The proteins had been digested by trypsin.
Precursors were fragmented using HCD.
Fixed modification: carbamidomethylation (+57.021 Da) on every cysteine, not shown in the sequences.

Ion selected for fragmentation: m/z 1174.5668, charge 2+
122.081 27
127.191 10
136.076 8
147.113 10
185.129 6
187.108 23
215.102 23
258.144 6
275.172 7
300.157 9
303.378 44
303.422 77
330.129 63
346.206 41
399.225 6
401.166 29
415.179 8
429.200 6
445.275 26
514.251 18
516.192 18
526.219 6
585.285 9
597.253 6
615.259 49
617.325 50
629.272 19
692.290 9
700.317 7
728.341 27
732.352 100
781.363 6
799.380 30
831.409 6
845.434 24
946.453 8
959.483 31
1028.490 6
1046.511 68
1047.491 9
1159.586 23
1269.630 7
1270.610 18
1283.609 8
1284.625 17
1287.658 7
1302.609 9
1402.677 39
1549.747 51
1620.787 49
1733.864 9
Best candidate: DVDVDALAFDQLSNLN[+0.9840]GDVAQK (prob. 0.99)
Formula: C100H158N26O39
Mass error: +0.5 ppm
Intensity explained: 75%
Cleavages seen: 18 of 21
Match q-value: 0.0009
Observed mass: 2347.119 Da
Identified fragments: 147.11 is y1, 185.13 is int(AL), 187.11 is a2, 215.10 is b2, 258.14 is y2-NH3, 275.17 is y2, 300.16 is int(DAL), 330.13 is b3, 346.21 is y3, 399.23 is int(VDAL), 401.17 is int(DVDA), 429.20 is b4, 445.28 is y4, 526.22 is b5-H2O, 597.25 is b6-H2O, 615.26 is b6, 617.33 is y6, 728.34 is b7, 732.35 is y7, 781.36 is b8-H2O, 799.38 is b8, 845.43 is y8, 946.45 is b9, 959.48 is y9, 1028.49 is y10-H2O, 1046.51 is y10, 1159.59 is y11, 1269.63 is y12-H2O, 1270.61 is y12-NH3, 1287.66 is y12, 1302.61 is b12, 1402.68 is y13, 1549.75 is y14, 1620.79 is y15, 1733.86 is y16